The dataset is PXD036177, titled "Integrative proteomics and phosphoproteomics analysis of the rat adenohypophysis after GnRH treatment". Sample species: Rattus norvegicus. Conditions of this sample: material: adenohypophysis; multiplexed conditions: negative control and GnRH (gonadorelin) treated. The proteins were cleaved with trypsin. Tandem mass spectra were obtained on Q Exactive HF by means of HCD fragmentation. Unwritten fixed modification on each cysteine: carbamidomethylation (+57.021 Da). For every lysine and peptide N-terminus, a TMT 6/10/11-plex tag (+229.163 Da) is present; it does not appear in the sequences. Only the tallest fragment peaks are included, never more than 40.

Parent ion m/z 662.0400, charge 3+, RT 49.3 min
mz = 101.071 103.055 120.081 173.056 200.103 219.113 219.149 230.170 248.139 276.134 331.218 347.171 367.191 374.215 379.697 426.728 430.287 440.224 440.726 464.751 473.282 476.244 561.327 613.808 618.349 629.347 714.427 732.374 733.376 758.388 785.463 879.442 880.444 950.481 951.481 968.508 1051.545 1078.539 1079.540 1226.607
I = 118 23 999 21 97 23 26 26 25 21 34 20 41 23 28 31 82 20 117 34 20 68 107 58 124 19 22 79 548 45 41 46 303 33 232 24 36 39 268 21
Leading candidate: SSPQELGASLAQLVAQR
Confidence: fairly confident, 90%
Modified residues: only the fixed ones
Precursor error: +1.5 ppm
Cleavages seen: 6 of 16
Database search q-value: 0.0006
Neutral mass: 1983.098 Da
Termini: one end was not made by the enzyme
Explained peaks: 101.071 = imm. Q; 230.170 = tag ion; 374.215 = y3; 473.282 = y4; 629.347 = b4; 714.427 = y6; 758.388 = b5; 785.463 = y7